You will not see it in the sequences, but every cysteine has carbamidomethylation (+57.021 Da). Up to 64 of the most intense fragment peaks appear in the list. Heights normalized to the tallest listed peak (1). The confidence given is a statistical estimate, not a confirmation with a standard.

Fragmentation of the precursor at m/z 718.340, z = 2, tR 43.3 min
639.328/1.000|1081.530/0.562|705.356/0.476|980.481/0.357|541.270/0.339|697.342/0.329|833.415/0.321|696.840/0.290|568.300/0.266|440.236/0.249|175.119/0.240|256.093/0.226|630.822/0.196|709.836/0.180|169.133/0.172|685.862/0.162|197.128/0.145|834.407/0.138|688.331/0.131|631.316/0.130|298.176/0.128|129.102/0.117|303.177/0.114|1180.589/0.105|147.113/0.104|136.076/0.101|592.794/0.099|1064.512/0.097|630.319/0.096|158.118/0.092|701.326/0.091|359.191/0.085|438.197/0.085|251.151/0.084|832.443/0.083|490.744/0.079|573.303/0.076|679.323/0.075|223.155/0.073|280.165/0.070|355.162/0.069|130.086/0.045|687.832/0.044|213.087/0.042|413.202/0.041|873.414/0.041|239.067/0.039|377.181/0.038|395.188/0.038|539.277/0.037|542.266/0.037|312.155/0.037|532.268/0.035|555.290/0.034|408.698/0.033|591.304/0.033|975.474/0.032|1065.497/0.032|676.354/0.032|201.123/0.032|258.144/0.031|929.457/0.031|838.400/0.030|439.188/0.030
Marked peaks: internal PV-CO 169.133; y1 175.119; internal PV 197.128; internal VT 201.123; b2 256.093; internal PVT-H2O 280.165; internal PVT 298.176; y2 303.177; b3 355.162; internal TFQ 377.181; y6-NH3++ 408.698; b4-H2O 438.197; y3 440.236; y7++ 490.744; y8-H2O++ 532.268; y8++ 541.270; y4 568.300; internal PVTFQ 573.303; y10-H2O++ 630.319; y10-NH3++ 630.822; y10++ 639.328; y5-NH3 688.331; y5 705.356; p-NH3++ 709.836; y6 833.415; y7 980.481; y8-NH3 1064.512; y8 1081.530; y9 1180.589
Top hit: [Carbamyl]-DPVTFQHQHQR
Certainty: 99%
Mods: carbamylation on the N-terminus; Formula: C61H90N22O19; Calculated monoisotopic mass: 1434.6753 Da; From protein: Large subunit GTPase 1 homolog (LSG1, Q9H089); Protein positions: 554-564; Neutral mass: 1434.665 Da

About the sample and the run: Sample species: Homo sapiens. The sample: run type: fraction series; strain: HEK293; material: cells; dose: 250 µg peptide; fraction: 05. Cleaved with trypsin. How were the ions fragmented? By HCD.